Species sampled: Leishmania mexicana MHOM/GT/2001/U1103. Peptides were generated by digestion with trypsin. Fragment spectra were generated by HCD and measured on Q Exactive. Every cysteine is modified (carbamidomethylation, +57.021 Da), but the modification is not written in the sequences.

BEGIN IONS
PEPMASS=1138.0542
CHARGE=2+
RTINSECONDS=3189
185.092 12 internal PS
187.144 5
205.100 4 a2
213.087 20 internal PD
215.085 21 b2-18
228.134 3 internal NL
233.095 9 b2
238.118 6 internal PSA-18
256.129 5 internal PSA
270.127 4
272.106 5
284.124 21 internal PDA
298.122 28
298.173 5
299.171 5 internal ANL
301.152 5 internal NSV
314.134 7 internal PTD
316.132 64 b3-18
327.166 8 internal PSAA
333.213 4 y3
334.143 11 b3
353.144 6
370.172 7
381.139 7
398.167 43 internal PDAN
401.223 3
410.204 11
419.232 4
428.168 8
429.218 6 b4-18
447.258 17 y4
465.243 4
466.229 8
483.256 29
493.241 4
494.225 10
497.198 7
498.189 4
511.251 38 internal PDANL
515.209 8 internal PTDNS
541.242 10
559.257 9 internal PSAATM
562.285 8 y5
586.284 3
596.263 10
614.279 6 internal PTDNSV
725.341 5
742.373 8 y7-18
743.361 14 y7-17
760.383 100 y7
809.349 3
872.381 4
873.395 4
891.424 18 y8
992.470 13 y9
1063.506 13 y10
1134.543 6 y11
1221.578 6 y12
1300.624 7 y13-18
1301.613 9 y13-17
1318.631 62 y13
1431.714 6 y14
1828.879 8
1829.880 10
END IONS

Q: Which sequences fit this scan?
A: MTTLPDANLPSAATMPTDNSVK
Posterior probability: 99%
Close rivals: none in contention

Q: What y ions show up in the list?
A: y3, y4, y5, y7, y8, y9, y10, y11, y12, y13 and y14.

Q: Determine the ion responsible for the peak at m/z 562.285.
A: The peak at m/z 562.285 comes from y5, that is, the last 5 residues (DNSVK), charge 1+.